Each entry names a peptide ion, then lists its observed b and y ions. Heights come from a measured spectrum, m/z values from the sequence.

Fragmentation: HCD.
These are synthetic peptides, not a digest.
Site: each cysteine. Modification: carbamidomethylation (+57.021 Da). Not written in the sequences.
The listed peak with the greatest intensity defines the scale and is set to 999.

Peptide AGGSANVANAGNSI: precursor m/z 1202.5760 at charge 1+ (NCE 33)
peak 129.066 / 13 (b2)
peak 186.087 / 404 (b3)
peak 219.134 / 95 (y2)
peak 273.119 / 302 (b4)
peak 333.177 / 59 (y3)
peak 344.156 / 198 (b5)
peak 390.198 / 48 (y4)
peak 458.199 / 450 (b6)
peak 461.235 / 119 (y5)
peak 557.268 / 999 (b7)
peak 575.278 / 119 (y6)
peak 628.305 / 604 (b8)
peak 646.315 / 97 (y7)
peak 742.348 / 175 (b9)
peak 813.385 / 346 (b10)
peak 870.406 / 40 (b11)
peak 984.449 / 20 (b12)

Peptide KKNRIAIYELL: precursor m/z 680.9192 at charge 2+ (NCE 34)
peak 132.102 / 206 (y1)
peak 245.186 / 332 (y2)
peak 412.777 / 118 (b7^2)
peak 494.309 / 318 (b8^2)
peak 558.830 / 999 (b9^2)
peak 615.372 / 473 (b10^2)
peak 711.462 / 158 (b6)
peak 824.547 / 265 (b7)
peak 987.610 / 165 (b8)
peak 1116.652 / 730 (b9)
peak 1229.736 / 80 (b10)

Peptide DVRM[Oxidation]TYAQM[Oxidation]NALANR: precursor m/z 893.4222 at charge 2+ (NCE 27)
peak 175.119 / 77 (y1)
peak 215.103 / 11 (b2)
peak 289.162 / 24 (y2)
peak 360.199 / 28 (y3)
peak 371.204 / 52 (b3)
peak 473.283 / 22 (y4)
peak 518.239 / 11 (b4)
peak 544.320 / 15 (y5)
peak 619.287 / 11 (b5)
peak 657.284 / 39 (b11^2)
peak 658.363 / 16 (y6)
peak 786.375 / 26 (y13^2)
peak 805.398 / 19 (y7)
peak 835.909 / 999 (y14^2)
peak 933.457 / 15 (y8)
peak 981.446 / 15 (b8)
peak 1004.494 / 25 (y9)
peak 1167.557 / 42 (y10)
peak 1268.605 / 13 (y11)
peak 1611.725 / 15 (b14)

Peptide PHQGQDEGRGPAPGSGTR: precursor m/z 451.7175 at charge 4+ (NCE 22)
peak 175.119 / 58 (y1)
peak 210.614 / 18 (y4^2)
peak 235.119 / 64 (b2)
peak 274.632 / 44 (b5^2)
peak 287.651 / 618 (y6^2)
peak 332.146 / 45 (b6^2)
peak 333.188 / 63 (y3)
peak 396.667 / 55 (b7^2)
peak 410.859 / 139 (b12^3)
peak 420.220 / 138 (y4)
peak 462.217 / 25 (b14^3)
peak 462.224 / 25 (y14^3)
peak 477.242 / 304 (y5)
peak 506.768 / 143 (y11^2)
peak 531.739 / 113 (b10^2)
peak 571.289 / 57 (y12^2)
peak 574.294 / 129 (y6)
peak 615.784 / 999 (b12^2)
peak 628.803 / 139 (y13^2)
peak 692.821 / 61 (b14^2)
peak 692.832 / 61 (y14^2)

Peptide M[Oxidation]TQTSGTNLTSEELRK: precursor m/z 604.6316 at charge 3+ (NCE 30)
peak 147.113 / 282 (y1)
peak 249.090 / 369 (b2)
peak 377.149 / 185 (b3)
peak 381.211 / 227 (y6^2)
peak 416.298 / 125 (y3)
peak 431.735 / 313 (y7^2)
peak 488.277 / 129 (y8^2)
peak 545.341 / 116 (y4)
peak 624.333 / 472 (y11^2)
peak 667.849 / 917 (y12^2)
peak 674.383 / 242 (y5)
peak 718.373 / 999 (y13^2)
peak 761.415 / 874 (y6)
peak 782.402 / 510 (y14^2)
peak 832.926 / 243 (y15^2)
peak 837.341 / 110 (b8)
peak 862.463 / 930 (y7)
peak 950.425 / 74 (b9)
peak 975.547 / 170 (y8)
peak 1089.590 / 90 (y9)

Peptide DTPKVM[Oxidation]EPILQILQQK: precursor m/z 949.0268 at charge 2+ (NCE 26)
peak 147.113 / 9 (y1)
peak 275.171 / 64 (y2)
peak 403.230 / 79 (y3)
peak 442.230 / 31 (b4)
peak 516.314 / 117 (y4)
peak 541.298 / 150 (b5)
peak 629.398 / 59 (y5)
peak 634.831 / 46 (b11^2)
peak 688.333 / 41 (b6)
peak 691.373 / 52 (b12^2)
peak 757.457 / 46 (y6)
peak 792.463 / 13 (y13^2)
peak 811.945 / 13 (b14^2)
peak 817.376 / 96 (b7)
peak 840.990 / 999 (y14^2)
peak 870.541 / 53 (y7)
peak 875.974 / 41 (b15^2)
peak 891.513 / 360 (y15^2)
peak 1027.513 / 39 (b9)
peak 1080.678 / 230 (y9)
peak 1140.597 / 33 (b10)
peak 1209.720 / 72 (y10)
peak 1268.656 / 39 (b11)
peak 1356.755 / 144 (y11)
peak 1381.740 / 26 (b12)
peak 1455.824 / 65 (y12)
peak 1494.824 / 24 (b13)
peak 1622.882 / 10 (b14)

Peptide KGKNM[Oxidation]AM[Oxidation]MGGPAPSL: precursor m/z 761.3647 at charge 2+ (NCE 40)
peak 132.102 / 49 (y1)
peak 186.124 / 36 (b2)
peak 219.134 / 361 (y2)
peak 314.219 / 53 (b3)
peak 316.187 / 999 (y3)
peak 387.224 / 46 (y4)
peak 519.730 / 33 (b10^2)
peak 568.256 / 23 (b11^2)
peak 575.297 / 16 (b5)
peak 646.334 / 35 (b6)
peak 729.360 / 55 (y8)
peak 1038.453 / 62 (b10)
peak 1206.543 / 23 (b12)

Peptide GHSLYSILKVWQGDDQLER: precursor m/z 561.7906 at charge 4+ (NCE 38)
peak 175.119 / 750 (y1)
peak 195.088 / 800 (b2)
peak 209.126 / 28 (y3^2)
peak 282.120 / 481 (b3)
peak 304.162 / 646 (y2)
peak 323.153 / 41 (b6^2)
peak 330.669 / 21 (y5^2)
peak 395.204 / 286 (b4)
peak 417.246 / 999 (y3)
peak 500.285 / 34 (b9^2)
peak 545.304 / 679 (y4)
peak 549.819 / 100 (b10^2)
peak 558.267 / 271 (b5)
peak 642.859 / 49 (b11^2)
peak 645.299 / 485 (b6)
peak 660.331 / 659 (y5)
peak 687.344 / 55 (y11^2)
peak 706.888 / 16 (b12^2)
peak 743.886 / 35 (y12^2)
peak 758.383 / 223 (b7)
peak 775.358 / 233 (y6)
peak 832.380 / 628 (y7)
peak 871.467 / 209 (b8)
peak 960.438 / 74 (y8)
peak 999.562 / 37 (b9)
peak 1098.631 / 47 (b10)
peak 1146.517 / 159 (y9)
peak 1245.586 / 91 (y10)
peak 1373.681 / 17 (y11)

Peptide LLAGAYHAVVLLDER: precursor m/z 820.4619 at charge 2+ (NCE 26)
peak 175.119 / 88 (y1)
peak 227.175 / 159 (b2)
peak 298.213 / 39 (b3)
peak 304.162 / 887 (y2)
peak 419.188 / 129 (y3)
peak 426.271 / 88 (b5)
peak 526.298 / 120 (y9^2)
peak 532.273 / 119 (y4)
peak 589.334 / 123 (b6)
peak 607.830 / 192 (y10^2)
peak 643.349 / 112 (y11^2)
peak 645.357 / 219 (y5)
peak 671.859 / 387 (y12^2)
peak 707.378 / 999 (y13^2)
peak 726.393 / 220 (b7)
peak 744.425 / 255 (y6)
peak 763.920 / 224 (y14^2)
peak 797.430 / 233 (b8)
peak 843.493 / 308 (y7)
peak 896.499 / 170 (b9)
peak 914.531 / 495 (y8)
peak 995.567 / 164 (b10)
peak 1051.589 / 565 (y9)
peak 1108.651 / 86 (b11)
peak 1214.653 / 303 (y10)
peak 1221.735 / 40 (b12)
peak 1336.762 / 424 (b13)
peak 1342.711 / 135 (y12)
peak 1413.749 / 129 (y13)
peak 1465.805 / 47 (b14)

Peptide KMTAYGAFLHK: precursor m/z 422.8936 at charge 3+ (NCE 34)
peak 147.113 / 343 (y1)
peak 260.143 / 111 (b2)
peak 272.666 / 194 (y4^2)
peak 284.172 / 999 (y2)
peak 308.184 / 83 (y5^2)
peak 336.695 / 125 (y6^2)
peak 361.190 / 81 (b3)
peak 397.256 / 400 (y3)
peak 418.227 / 51 (y7^2)
peak 432.228 / 756 (b4)
peak 504.269 / 54 (y9^2)
peak 544.324 / 565 (y4)
peak 615.361 / 222 (y5)
peak 652.312 / 233 (b6)
peak 672.383 / 650 (y6)
peak 723.349 / 80 (b7)
peak 835.446 / 146 (y7)
peak 906.483 / 75 (y8)